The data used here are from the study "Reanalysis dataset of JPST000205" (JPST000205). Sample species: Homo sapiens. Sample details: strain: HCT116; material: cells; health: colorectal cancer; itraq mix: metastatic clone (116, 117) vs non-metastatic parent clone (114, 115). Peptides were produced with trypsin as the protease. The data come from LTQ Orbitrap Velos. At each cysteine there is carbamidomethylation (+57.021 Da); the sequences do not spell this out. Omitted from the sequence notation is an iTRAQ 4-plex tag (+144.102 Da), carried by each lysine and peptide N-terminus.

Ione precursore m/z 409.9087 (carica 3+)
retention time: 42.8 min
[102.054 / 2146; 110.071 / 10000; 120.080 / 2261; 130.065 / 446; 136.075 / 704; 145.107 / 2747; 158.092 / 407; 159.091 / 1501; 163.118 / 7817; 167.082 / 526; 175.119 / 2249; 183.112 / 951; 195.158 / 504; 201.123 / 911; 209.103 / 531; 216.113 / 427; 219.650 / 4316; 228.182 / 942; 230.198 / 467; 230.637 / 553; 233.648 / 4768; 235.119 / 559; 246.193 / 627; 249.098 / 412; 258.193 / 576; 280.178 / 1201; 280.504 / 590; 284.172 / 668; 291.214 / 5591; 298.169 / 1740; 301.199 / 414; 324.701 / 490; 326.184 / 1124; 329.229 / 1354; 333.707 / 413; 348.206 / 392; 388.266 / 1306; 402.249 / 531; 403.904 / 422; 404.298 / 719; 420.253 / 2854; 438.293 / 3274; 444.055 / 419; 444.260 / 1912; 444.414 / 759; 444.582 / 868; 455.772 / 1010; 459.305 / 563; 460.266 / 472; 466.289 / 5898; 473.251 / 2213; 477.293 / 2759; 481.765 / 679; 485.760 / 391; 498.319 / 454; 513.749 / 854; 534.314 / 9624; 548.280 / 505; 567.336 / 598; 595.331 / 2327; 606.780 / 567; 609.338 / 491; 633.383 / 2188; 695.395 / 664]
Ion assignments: imm. E 102.054 | imm. H 110.071 | whole tag 145.107 | imm. W 159.091 | AH internal 209.103 | a1 230.198 | y2-17^2 230.637 | b3^2 233.648 | b1 258.193 | y1 291.214 | b4^2 298.169 | b2 329.229 | parent-18^3 403.904 | a3 438.293 | y2-17 460.266 | b3 466.289 | y2 477.293 | y7^2 485.760 | y3 534.314 | a4 567.336 | b4 595.331 | y4 633.383
Ranked matches:
* LAHEVGWK (secure)
Mods: only the fixed ones | Chemical formula: C52[13C]6H90N14[15N]2O13 | Monoisotopic mass: 1226.7015 Da | Matched intensity: 56% | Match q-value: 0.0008 | Taxon: Homo sapiens